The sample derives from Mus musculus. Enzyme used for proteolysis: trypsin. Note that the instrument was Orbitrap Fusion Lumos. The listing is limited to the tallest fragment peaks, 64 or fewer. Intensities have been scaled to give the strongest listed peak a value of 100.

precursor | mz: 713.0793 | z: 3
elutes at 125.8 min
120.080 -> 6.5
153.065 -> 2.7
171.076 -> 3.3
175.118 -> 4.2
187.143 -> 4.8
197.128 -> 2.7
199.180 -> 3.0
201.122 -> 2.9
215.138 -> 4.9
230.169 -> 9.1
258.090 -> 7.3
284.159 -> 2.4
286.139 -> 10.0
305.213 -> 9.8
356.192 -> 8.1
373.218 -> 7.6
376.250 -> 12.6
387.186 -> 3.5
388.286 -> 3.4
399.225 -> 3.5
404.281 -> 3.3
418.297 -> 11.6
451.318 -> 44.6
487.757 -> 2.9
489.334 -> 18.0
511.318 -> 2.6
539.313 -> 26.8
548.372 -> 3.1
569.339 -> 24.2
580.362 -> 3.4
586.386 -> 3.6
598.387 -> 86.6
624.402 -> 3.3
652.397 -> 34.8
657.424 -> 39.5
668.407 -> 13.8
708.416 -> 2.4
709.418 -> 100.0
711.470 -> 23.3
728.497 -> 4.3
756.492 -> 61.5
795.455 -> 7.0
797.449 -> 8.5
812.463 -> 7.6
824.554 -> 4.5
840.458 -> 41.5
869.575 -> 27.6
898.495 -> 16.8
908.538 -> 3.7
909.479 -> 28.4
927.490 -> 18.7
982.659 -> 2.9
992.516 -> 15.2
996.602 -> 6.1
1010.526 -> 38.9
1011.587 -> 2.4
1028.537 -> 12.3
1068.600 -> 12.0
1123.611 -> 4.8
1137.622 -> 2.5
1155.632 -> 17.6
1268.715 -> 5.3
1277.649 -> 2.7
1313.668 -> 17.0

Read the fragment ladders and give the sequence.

The uncharged mass of the precursor at m/z 713.0793 (3+) is 2136.216 Da.

Reading the y ions from the C-terminus, with water plus a proton (19.018) as the start:
y1 451.318: +432.300 = K(+304.21)
y2 598.387: +147.069 = F
y3 711.470: +113.083 = L/I
y4 824.554: +113.084 = L/I
y6 996.602: +172.048 = perhaps D + G (order unknown)
The gap from the last y ion to the whole peptide (MH+) is 1140.62, which corresponds to an unassigned stretch

b series, read from the N-terminus, starting from a proton (1.007):
b1 376.250: +375.243 = A with the terminal +304.21
b2 539.313: +163.063 = Y
b3 652.397: +113.084 = L/I
b4 709.418: +57.021 = G
b5 840.458: +131.040 = M
b6 927.490: +87.032 = S
b7 1028.537: +101.047 = T
b 1313.668: +285.131 = perhaps E + R, or V + W (order unknown)

b 1028.537 plus y 996.602 differs from the neutral mass plus two protons by 113.09 = L/I

So far the sequence reads (+304.21)-AYLGMSTL<172.048>LLFK(+304.21), with masses in place of the unread parts. Each L may be isoleucine.

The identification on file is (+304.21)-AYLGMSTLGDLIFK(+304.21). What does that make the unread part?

172.048 = GD (calculated 172.048)
Total: 2136.215 Da calculated, 2136.216 Da from the precursor.

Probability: 0.99
Identified fragments: y1 at 451.318 | y2 at 598.387 | y3 at 711.470 | y4 at 824.554 | y6 at 996.602 | b1 at 376.250 | b2 at 539.313 | b3 at 652.397 | b4 at 709.418 | b5 at 840.458 | b6 at 927.490 | b7 at 1028.537 | b10 at 1313.668 | b6-H2O at 909.479 | b7-H2O at 1010.526 | b8-H2O at 1123.611 | a2 at 511.318 | a3 at 624.402 | a5 at 812.463 | internal TL-CO at 187.143 | internal TL-H2O at 197.128 | internal TL at 215.138 | internal LGD at 286.139 | internal TLGD at 387.186 | internal LGDL at 399.225 | imm(F) at 120.080 | whole tag at 305.213
Looks chimeric with: (+304.21)-LAPAVLLSGLTEVPVPTR [z=3] - y1 at 175.118 | y3 at 373.218 | b2 at 489.334 | y5 at 569.339 | b3 at 586.386 | b4 at 657.424 | y6 at 668.407 | b5 at 756.492 | y7 at 797.449 | b6 at 869.575 | y8 at 898.495 | b7 at 982.659 | y9 at 1011.587 | y10 at 1068.600 | y11 at 1155.632 | y12 at 1268.715